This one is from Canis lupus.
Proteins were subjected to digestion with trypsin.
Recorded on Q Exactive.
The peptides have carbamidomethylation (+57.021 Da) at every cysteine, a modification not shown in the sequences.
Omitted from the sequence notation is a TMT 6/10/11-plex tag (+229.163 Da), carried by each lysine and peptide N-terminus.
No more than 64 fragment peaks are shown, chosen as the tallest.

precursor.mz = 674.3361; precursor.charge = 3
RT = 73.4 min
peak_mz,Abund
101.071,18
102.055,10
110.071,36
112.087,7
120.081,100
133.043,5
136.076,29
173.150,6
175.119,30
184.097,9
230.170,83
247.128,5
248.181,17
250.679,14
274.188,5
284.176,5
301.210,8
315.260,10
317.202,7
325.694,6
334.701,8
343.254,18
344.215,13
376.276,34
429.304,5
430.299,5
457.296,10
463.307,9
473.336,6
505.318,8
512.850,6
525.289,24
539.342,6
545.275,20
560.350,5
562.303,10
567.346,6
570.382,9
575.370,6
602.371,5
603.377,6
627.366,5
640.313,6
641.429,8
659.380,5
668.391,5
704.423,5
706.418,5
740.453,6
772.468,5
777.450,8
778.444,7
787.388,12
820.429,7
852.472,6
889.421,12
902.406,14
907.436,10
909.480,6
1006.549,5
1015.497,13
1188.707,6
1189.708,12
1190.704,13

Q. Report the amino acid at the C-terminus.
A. Arginine, i.e. R.

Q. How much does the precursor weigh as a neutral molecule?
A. That works out to 2019.986 Da: (m/z − 1.00728) × 3.

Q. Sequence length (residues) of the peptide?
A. 15 residues.

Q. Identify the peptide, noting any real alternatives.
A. AEDQFSVIDFN(+0.98)HNVR (confidence 98%)

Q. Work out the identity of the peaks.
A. {"175.119": "y1", "274.188": "y2", "525.289": "y4", "640.313": "y5", "787.388": "y6", "902.406": "y7", "1015.497": "y8", "301.210": "b1", "545.275": "b3", "907.436": "b6", "889.421": "b6-H2O", "101.071": "imm. Q", "102.055": "imm. E", "110.071": "imm. H", "112.087": "imm. R-NH3", "120.081": "imm. F", "230.170": "cleaved tag"}

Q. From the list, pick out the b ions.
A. b1, b3 and b6.